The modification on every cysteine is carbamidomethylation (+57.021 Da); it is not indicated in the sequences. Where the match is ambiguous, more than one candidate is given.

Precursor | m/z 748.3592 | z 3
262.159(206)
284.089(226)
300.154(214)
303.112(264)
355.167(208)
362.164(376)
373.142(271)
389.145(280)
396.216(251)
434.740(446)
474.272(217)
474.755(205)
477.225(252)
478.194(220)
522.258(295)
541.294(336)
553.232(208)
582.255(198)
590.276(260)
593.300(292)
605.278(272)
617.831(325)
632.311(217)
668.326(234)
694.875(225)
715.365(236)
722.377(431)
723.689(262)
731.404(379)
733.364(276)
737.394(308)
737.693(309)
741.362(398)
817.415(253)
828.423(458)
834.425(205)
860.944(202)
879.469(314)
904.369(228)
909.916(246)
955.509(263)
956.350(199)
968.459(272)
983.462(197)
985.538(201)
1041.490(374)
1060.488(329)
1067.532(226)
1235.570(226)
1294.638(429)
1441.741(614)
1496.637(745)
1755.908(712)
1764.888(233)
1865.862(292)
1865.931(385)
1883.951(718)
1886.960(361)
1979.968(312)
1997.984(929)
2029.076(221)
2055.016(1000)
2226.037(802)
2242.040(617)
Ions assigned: y19 (2055.016), y18 (1997.984), y17 (1883.951), y13 (1441.741), y15++ (828.423), y8++ (434.740), y17-H2O (1865.931), y7 (731.404), y18-H2O (1979.968), int. MGN (303.112), b19-NH3++ (983.462)
Plausible peptides: {"GMGNEVDVHAAFFHGQALTNK": 0.60}
Measured neutral mass: 2242.056 Da

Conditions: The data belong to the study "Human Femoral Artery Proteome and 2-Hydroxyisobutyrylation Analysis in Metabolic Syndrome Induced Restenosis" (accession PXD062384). The analysed material came from Homo sapiens. The digestion used trypsin. The instrument used was timsTOF Pro. Fragment m/z values are singly charged equivalents where a charge could be assigned, and as recorded otherwise.